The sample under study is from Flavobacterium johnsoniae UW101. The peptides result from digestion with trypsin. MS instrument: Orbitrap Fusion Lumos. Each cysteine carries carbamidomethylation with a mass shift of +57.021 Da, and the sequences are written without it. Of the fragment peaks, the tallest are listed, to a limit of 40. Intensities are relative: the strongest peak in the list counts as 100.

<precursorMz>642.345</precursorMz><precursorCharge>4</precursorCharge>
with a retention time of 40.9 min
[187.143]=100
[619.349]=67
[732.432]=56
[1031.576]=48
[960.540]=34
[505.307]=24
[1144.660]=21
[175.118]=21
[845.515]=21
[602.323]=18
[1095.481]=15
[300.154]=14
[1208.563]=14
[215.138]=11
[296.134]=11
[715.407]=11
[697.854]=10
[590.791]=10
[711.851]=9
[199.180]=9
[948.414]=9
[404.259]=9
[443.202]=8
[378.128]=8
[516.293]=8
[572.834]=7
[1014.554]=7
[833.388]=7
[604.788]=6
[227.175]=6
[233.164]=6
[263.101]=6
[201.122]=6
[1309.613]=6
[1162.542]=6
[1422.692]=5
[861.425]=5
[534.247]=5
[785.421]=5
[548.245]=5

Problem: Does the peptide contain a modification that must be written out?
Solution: No reportable modification.

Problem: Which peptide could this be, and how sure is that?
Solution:
1. TIGTHFKFDDFLLADILNTTKR (0.99)

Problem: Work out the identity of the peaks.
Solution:
175.12 y1
404.26 y3
505.31 y4
619.35 y5
732.43 y6
845.52 y7
960.54 y8
1031.58 y9
516.29 y9^2
1144.66 y10
572.83 y10^2
215.14 b2
785.42 b7
1162.54 b10
1309.61 b11
1422.69 b12
711.85 b12^2
861.43 b15^2
602.32 y5-17
715.41 y6-17
1014.55 y9-17
187.14 a2
199.18 int(LL-28)
227.18 int(LL)
263.10 int(FD)
296.13 int(GTH)
300.15 int(LAD)
378.13 int(FDD)
443.20 int(GTHF)

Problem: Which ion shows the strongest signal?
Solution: The identity of the m/z 187.143 peak is a2: the first 2 residues (TI), charge 1+, minus CO.